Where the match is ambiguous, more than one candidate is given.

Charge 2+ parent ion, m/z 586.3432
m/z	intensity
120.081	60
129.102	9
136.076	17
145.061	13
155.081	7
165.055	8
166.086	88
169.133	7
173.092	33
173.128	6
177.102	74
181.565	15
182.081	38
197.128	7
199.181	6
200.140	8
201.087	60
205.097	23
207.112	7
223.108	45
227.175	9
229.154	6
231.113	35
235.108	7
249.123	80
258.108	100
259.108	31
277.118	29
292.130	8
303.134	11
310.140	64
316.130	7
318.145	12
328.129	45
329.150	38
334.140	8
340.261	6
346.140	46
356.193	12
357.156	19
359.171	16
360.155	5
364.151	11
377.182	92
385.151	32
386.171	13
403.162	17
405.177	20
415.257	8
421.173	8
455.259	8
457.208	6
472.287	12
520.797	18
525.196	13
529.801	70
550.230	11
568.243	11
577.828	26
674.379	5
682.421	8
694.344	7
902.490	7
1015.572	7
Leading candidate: none found
Neutral mass: 1170.672 Da

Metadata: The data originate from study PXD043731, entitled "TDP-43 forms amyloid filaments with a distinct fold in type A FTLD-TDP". Biological source: Homo sapiens. enzyme=chymotrypsin. Instrument used: Orbitrap Eclipse. Fragmentation used: HCD.